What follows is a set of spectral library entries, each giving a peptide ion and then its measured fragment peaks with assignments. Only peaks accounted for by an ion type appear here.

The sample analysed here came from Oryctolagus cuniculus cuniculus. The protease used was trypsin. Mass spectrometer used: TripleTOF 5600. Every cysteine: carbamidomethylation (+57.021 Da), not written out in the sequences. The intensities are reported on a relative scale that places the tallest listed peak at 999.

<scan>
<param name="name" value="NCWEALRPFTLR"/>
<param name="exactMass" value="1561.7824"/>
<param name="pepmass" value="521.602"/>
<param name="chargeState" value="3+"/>
<mzs>112.087 120.081 158.094 159.092 175.120 217.134 245.128 346.179 389.251 470.275 536.323 616.348 633.374 885.526 956.566 973.595 1084.631 1102.642 1288.724 1448.752</mzs>
<intensities>107 118 163 375 396 166 155 169 117 149 137 123 999 141 132 417 193 883 572 118</intensities>
<assignment>"immonium R-NH3" "immonium F" "y1-NH3" "immonium W" "y1" "int(PF-CO)" "int(PF)" "int(PFT)" "y3" "int(EALR)" "y4" "y5-NH3" "y5" "y7-NH3" "y8-NH3" "y8" "y9-H2O" "y9" "y10" "y11"</assignment>
</scan>
Certainty: secure

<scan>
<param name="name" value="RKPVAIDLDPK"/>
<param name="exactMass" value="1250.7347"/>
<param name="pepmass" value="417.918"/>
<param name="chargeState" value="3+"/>
<mzs>129.101 130.087 147.110 226.155 244.167 268.173 285.203 390.737 453.328 481.326 504.797 552.360 587.294 665.450 780.479</mzs>
<intensities>472 151 386 363 999 127 171 109 301 216 153 432 106 95 571</intensities>
<assignment>"y1-H2O" "y1-NH3" "y1" "y2-H2O" "y2" "b2-NH3" "b2" "b7^2+" "a4" "b4" "b9^2+" "b5" "y5" "b6" "b7"</assignment>
</scan>
Certainty: secure